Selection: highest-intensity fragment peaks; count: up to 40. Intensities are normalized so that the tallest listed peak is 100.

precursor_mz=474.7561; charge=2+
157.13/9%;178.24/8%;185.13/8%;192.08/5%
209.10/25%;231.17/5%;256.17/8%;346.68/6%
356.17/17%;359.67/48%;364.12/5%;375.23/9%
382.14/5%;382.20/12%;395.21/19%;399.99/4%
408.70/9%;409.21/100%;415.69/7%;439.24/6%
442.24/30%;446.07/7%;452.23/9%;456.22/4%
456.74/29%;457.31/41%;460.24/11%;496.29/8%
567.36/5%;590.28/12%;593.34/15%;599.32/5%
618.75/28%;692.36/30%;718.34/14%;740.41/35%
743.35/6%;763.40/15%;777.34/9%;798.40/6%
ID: AHFPHQVL
Estimated probability: 0.99
Formula: C45H65N13O10
Calculated monoisotopic mass: 947.4977 Da
Cleavages seen: 7 of 7
From protein: Glucose-6-phosphatase 3 (G6PC3, Q9BUM1)
Residues: 166-173
Protein's organism: Homo sapiens
Precursor neutral mass: 947.498 Da
Residues whose order the peaks leave open: none
Explained peaks:
157.13/9% "unassigned";178.24/8% "unassigned";185.13/8% "unassigned";192.08/5% "unassigned"
209.10/25% "b2";231.17/5% "y2";256.17/8% "unassigned";346.68/6% "unassigned"
356.17/17% "b3";359.67/48% "b6^2";364.12/5% "unassigned";375.23/9% "unassigned"
382.14/5% "unassigned";382.20/12% "unassigned";395.21/19% "unassigned";399.99/4% "unassigned"
408.70/9% "unassigned";409.21/100% "b7^2";415.69/7% "unassigned";439.24/6% "y7^2"
442.24/30% "unassigned";446.07/7% "unassigned";452.23/9% "unassigned";456.22/4% "unassigned"
456.74/29% "unassigned";457.31/41% "unassigned";460.24/11% "unassigned";496.29/8% "y4"
567.36/5% "unassigned";590.28/12% "b5";593.34/15% "y5";599.32/5% "unassigned"
618.75/28% "unassigned";692.36/30% "unassigned";718.34/14% "b6";740.41/35% "y6"
743.35/6% "unassigned";763.40/15% "unassigned";777.34/9% "unassigned";798.40/6% "unassigned"

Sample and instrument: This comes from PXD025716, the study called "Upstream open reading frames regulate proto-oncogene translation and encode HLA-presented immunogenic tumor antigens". Taxonomy: Homo sapiens. Conditions of this sample: material: CD34-enriched hematopoietic progenitor cells from mobilized blood; clinical group: benign (no hematological malignancy); extract: HLA class I peptides (W6/32 immunoaffinity); method: nano-LC-MS/MS, Orbitrap Fusion Lumos, CID, positive. Note that the peptides were measured with no protease digestion. Peptide fragmentation: CID.